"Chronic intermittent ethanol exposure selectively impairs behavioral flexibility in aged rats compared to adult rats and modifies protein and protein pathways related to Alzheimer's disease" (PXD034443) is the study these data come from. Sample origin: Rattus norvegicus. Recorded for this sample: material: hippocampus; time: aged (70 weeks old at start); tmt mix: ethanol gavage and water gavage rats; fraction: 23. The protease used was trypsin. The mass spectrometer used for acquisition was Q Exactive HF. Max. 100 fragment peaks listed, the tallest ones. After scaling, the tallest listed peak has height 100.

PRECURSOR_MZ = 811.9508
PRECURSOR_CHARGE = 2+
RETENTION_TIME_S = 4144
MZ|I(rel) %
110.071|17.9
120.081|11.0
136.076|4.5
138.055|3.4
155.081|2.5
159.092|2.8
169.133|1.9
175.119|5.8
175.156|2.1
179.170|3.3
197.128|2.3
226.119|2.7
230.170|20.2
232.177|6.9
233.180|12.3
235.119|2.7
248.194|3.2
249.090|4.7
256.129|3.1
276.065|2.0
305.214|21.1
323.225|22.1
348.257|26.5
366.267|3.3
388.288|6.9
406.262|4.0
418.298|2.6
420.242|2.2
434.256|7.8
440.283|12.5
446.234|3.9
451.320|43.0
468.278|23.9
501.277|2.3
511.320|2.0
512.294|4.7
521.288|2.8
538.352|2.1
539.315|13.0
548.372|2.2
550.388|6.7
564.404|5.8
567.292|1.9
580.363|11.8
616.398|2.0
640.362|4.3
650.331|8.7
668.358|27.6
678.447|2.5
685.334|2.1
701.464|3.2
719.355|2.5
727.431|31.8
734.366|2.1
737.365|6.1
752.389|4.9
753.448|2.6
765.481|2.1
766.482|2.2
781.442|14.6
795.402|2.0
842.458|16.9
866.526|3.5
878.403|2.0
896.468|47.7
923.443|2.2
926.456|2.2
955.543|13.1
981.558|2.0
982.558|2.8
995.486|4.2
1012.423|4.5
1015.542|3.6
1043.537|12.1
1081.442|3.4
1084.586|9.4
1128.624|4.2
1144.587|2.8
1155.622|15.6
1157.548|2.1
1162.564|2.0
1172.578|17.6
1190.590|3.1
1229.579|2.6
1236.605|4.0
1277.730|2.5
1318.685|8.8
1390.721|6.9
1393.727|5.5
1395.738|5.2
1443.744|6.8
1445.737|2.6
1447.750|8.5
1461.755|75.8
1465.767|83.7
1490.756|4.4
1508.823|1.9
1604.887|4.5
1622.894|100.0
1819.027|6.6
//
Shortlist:
#1 [TMTpro]-YAELDFEK[TMTpro] 0.99
Modifications: a TMTpro tag on the N-terminus and a TMTpro tag on K8
Chemical formula: C63[13C]14H117N11[15N]4O22
Calculated mass: 1621.8849 Da
Mass error: +1.3 ppm
Bond coverage: 7 of 7
From protein: Adhesion G protein-coupled receptor B1 (Adgrb1, C0HL12)
Position in protein: 1470-1477
Peak assignments: imm. F at 120.081; imm. Y at 136.076; whole tag at 305.214; a1 at 440.283; y1 at 451.320; b1 at 468.278; a2 at 511.320; b2 at 539.315; y2 at 580.363; a3 at 640.362; b3 at 668.358; y3 at 727.431; a4 at 753.448; b4 at 781.442; y4 at 842.458; b5 at 896.468; y5 at 955.543; a6 at 1015.542; b6 at 1043.537; y6 at 1084.586; a7 at 1144.587; y7 at 1155.622; b7 at 1172.578; prec at 1622.894